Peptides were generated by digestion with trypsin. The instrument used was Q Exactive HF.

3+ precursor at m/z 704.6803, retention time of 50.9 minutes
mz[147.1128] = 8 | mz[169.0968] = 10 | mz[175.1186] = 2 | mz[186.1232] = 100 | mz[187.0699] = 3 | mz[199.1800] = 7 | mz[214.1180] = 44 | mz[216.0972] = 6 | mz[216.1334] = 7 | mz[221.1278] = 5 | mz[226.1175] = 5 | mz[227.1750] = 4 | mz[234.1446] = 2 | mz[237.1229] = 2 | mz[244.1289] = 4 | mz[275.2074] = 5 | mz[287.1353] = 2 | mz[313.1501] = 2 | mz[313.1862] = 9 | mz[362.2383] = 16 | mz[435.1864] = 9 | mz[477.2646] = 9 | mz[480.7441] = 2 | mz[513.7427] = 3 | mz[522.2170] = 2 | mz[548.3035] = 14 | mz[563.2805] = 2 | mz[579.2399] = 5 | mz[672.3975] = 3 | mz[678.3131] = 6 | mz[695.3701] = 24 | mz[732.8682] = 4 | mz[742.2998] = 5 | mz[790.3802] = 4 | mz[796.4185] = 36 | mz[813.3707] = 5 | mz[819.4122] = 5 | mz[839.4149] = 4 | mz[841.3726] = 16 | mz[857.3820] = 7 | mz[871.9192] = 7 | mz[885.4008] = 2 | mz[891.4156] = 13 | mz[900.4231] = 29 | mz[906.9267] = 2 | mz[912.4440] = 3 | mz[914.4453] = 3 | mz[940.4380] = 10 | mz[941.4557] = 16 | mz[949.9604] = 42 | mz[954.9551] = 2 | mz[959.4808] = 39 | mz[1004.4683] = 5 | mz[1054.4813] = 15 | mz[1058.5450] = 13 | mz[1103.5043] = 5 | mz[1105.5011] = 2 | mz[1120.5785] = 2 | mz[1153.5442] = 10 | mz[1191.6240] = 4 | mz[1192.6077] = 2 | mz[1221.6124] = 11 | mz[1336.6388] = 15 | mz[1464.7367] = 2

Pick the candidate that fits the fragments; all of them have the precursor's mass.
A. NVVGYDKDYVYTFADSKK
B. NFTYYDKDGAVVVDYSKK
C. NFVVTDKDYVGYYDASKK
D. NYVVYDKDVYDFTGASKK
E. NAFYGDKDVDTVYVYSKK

A (NVVGYDKDYVYTFADSKK). Matched b and y ions: 22 for A, 3 for B, 4 for C, 3 for D and 3 for E.

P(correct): 99%
Annotation:
* 147.1128 = y1+
* 186.1232 = a2+
* 187.0699 = int. AD
* 214.1180 = b2+
* 216.1334 = int. SK
* 244.1289 = int. DK
* 275.2074 = y2+
* 313.1862 = b3+
* 362.2383 = y3+
* 435.1864 = int. VGYD
* 477.2646 = y4+
* 522.2170 = int. YDKD
* 548.3035 = y5+
* 695.3701 = y6+
* 732.8682 = y12++
* 790.3802 = y13++
* 796.4185 = y7+
* 871.9192 = y14++
* 891.4156 = b8+
* 900.4231 = y15++
* 949.9604 = y16++
* 959.4808 = y8+
* 1054.4813 = b9+
* 1058.5450 = y9+
* 1153.5442 = b10+
* 1221.6124 = y10+
* 1336.6388 = y11+
* 1464.7367 = y12+